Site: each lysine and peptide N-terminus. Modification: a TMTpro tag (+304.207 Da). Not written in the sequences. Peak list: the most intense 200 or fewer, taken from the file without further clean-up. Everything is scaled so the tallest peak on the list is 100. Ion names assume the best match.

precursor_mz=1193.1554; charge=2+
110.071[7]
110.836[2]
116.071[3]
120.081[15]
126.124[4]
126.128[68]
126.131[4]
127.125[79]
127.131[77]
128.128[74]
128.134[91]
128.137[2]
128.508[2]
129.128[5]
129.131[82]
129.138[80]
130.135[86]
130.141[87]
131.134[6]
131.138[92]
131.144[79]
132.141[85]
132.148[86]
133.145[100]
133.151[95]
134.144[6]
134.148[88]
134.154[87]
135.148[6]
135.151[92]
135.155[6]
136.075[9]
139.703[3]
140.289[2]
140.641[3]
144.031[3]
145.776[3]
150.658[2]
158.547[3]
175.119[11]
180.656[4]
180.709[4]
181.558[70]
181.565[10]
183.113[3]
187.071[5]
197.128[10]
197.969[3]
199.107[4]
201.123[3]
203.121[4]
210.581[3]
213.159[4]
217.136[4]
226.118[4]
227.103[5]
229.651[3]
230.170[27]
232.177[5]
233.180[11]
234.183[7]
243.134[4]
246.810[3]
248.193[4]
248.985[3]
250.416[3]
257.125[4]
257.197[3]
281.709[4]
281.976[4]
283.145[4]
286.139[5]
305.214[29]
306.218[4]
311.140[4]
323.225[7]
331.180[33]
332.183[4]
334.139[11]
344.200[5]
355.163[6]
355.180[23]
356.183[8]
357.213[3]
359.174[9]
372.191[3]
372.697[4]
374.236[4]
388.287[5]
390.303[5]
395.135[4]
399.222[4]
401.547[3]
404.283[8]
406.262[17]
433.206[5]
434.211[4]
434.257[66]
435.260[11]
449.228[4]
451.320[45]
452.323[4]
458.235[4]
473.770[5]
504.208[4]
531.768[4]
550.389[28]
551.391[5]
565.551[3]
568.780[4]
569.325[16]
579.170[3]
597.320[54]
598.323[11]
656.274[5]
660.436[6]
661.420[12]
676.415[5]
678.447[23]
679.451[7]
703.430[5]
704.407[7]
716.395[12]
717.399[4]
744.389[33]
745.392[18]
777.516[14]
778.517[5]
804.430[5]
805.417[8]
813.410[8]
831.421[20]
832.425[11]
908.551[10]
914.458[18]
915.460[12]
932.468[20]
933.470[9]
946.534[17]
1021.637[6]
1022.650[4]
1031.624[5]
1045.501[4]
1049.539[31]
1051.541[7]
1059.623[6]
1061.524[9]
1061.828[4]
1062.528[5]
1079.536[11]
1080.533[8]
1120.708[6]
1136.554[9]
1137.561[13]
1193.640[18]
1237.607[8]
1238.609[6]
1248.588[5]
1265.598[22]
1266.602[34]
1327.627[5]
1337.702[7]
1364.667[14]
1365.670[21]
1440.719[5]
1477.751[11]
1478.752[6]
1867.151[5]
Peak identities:
mz,ion
120.081,immonium F
126.124,reporter ion
126.128,reporter ion
126.131,reporter ion
127.125,reporter ion
127.131,reporter ion
128.128,reporter ion
128.134,reporter ion
128.137,reporter ion
129.128,reporter ion
129.131,reporter ion
129.138,reporter ion
130.135,reporter ion
130.141,reporter ion
131.134,reporter ion
131.138,reporter ion
131.144,reporter ion
132.141,reporter ion
132.148,reporter ion
133.145,reporter ion
133.151,reporter ion
134.144,reporter ion
134.148,reporter ion
134.154,reporter ion
135.148,reporter ion
135.151,reporter ion
135.155,reporter ion
136.075,immonium Y
187.071,int GE
213.159,int VL
283.145,int YF-CO
286.139,int GEV
305.214,whole tag
306.218,whole tag 13C
311.140,int YF
334.139,int FGE
344.200,int VLM
359.174,int MVQ
399.222,int GEVL
406.262,a1
433.206,int FGEV
434.257,b1
435.260,b1 13C
451.320,y1
452.323,y1 13C
550.389,y2
551.391,y2 13C
569.325,a2
597.320,b2
598.323,b2 13C
660.436,y3-H2O
661.420,y3-NH3
678.447,y3
679.451,y3 13C
716.395,a3
717.399,a3 13C
744.389,b3
745.392,b3 13C
777.516,y4
778.517,y4 13C
813.410,b4-H2O
831.421,b4
832.425,b4 13C
908.551,y5
914.458,b5-H2O
915.460,b5-H2O 13C
932.468,b5
933.470,b5 13C
1021.637,y6
1051.541,a6
1061.524,b6-H2O
1062.528,b6-H2O 13C
1079.536,b6
1080.533,b6 13C
1120.708,y7
1136.554,b7
1137.561,b7 13C
1237.607,a8
1238.609,a8 13C
1265.598,b8
1364.667,b9
1365.670,b9 13C
1477.751,b10
1478.752,b10 13C
Candidate: EYFSTFGEVLMVQVK (high, 99%)
Elemental formula: C99[13C]14H175N19[15N]4O30S
Calculated monoisotopic mass: 2384.2947 Da
Mass error: +0.6 ppm
Bonds covered: 14 of 14
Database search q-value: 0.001
From protein: TAR DNA-binding protein 43 (TARDBP, Q13148)
Position in protein: 122-136

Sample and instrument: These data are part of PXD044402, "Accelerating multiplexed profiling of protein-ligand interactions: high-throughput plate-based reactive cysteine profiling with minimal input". The origin of the sample is Homo sapiens. The study develops a plate-based, low-input, 18-plex TMT reactive cysteine profiling platform and uses it to screen electrophile libraries and covalent drugs for cysteine engagement in native human cell proteomes. Compound-treated lysates are labelled with a desthiobiotin iodoacetamide probe, multiplexed with TMT, enriched on streptavidin and analysed by LC-MS/MS. Sample conditions: strain: HEK293T; material: cell lysate; extract: DBIA-labelled cysteine peptides, streptavidin enrichment. Proteins were cut into peptides with trypsin. These are HCD spectra acquired on Orbitrap Eclipse.